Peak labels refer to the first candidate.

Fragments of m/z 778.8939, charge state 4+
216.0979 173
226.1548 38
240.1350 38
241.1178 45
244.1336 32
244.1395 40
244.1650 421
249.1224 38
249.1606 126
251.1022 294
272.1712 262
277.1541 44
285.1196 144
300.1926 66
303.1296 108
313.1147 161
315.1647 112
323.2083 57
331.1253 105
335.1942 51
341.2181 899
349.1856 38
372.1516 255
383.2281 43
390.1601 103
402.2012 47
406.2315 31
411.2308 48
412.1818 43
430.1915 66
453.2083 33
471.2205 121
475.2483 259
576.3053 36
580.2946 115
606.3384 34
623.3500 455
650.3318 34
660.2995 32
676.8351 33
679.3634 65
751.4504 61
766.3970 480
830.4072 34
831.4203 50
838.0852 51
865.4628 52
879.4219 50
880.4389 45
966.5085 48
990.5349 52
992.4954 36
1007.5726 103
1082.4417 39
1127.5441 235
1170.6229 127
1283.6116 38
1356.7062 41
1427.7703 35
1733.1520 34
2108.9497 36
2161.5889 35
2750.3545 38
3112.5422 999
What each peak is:
244.1650: y2
341.2181: y3
623.3500: y6
751.4504: y7
1007.5726: y9
1170.6229: y10
1356.7062: y11
303.1296: b3
390.1601: b4
226.1548: y2-H2O
323.2083: y3-H2O
990.5349: y9-NH3
285.1196: b3-H2O
372.1516: b4-H2O
471.2205: b5-H2O
3112.5422: p
300.1926: internal SVL
315.1647: internal QSV
402.2012: internal SQSV
Shortlist:
1. SSQSVLYSSNNKNYLAWYQQKPGQPPK | probable, 90%
Modified residues: none; Molecular formula: C140H210N38O43; Precursor error: +1.6 ppm; Bond coverage: 9 of 26; Observed mass: 3111.546 Da; Order not fixed by the main ion series: S1-Q3, V5-A16, P22-Q24, P26-K27

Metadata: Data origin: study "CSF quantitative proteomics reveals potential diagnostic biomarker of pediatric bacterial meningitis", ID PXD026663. The sample was prepared from Homo sapiens. Recorded for this sample: material: cerebrospinal fluid. Proteins were digested with trypsin. The instrument in this experiment was Q Exactive. These are deconvoluted peaks, so an ion of higher charge, the precursor included, can appear at its 1+ m/z.